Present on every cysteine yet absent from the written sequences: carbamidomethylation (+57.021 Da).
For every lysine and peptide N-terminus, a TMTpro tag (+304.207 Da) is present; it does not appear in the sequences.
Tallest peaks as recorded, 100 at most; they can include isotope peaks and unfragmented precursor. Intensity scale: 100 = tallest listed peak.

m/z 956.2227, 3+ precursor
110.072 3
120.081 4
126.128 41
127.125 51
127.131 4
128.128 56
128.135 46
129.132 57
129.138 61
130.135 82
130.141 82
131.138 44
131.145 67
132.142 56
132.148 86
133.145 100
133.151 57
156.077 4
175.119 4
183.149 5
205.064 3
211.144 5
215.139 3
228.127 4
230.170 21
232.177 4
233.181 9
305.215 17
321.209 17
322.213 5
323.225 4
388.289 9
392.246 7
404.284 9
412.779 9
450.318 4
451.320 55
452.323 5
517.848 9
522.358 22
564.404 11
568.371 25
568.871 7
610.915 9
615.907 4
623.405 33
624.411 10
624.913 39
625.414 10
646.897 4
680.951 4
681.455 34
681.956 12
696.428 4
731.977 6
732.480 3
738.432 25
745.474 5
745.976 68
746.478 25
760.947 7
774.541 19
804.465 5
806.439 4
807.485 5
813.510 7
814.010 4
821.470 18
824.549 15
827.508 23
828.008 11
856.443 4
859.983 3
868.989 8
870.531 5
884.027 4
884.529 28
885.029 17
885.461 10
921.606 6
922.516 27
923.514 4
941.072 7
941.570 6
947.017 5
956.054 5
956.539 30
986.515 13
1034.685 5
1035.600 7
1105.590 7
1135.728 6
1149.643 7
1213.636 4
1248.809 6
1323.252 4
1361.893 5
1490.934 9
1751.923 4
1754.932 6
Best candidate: SKPLTLLEYNLTM[Oxidation]DTAK
Confidence: firm, 99%
Alternatives: n/a
Calculated monoisotopic mass: 2865.6343 Da | Error: +4.2 ppm | Matched intensity: 83% | From protein: WD repeat-containing protein 7 (WDR7, Q9Y4E6) | Neutral mass: 2865.646 Da
Ions assigned: 451.320 y1, 522.358 y2, 623.405 y3, 738.432 y4, 885.461 y5, 986.515 y6, 1213.636 y8, 392.246 b1, 824.549 b2, 412.779 b2++, 921.606 b3, 1034.685 b4, 517.848 b4++, 1135.728 b5, 568.371 b5++, 1248.809 b6, 624.913 b6++, 1361.893 b7, 681.455 b7++, 1490.934 b8, 745.976 b8++, 827.508 b9++, 884.529 b10++, 941.072 b11++, 821.470 y5-CH4SO, 1035.600 y7-CH4SO, 1149.643 y8-CH4SO, 615.907 b6-H2O++, 183.149 internal PL-CO, 211.144 internal PL, 215.139 internal LT, 305.215 tag ion, 126.128 reporter ion, 127.125 reporter ion, 127.131 reporter ion, 128.128 reporter ion, 128.135 reporter ion, 129.132 reporter ion, 129.138 reporter ion, 130.135 reporter ion, 130.141 reporter ion, 131.138 reporter ion, 131.145 reporter ion, 132.142 reporter ion, 132.148 reporter ion, 133.145 reporter ion, 133.151 reporter ion, 452.323 y1 13C, 568.871 b5++ 13C, 624.411 y3 13C, 625.414 b6++ 13C, 681.956 b7++ 13C, 746.478 b8++ 13C, 828.008 b9++ 13C, 885.029 b10++ 13C, 941.570 b11++ 13C
Probably mixed in: VLCELADLQDK [z=2] - 806.439 b4, 807.485 y4, 922.516 y5, 1105.590 b7

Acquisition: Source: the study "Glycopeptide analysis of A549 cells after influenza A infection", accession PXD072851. Conditions of this sample: organism: Homo sapiens; influenza A virus; strain: A549; material: cells; fraction: F13. Enzymatic digestion was performed using trypsin. These are HCD spectra.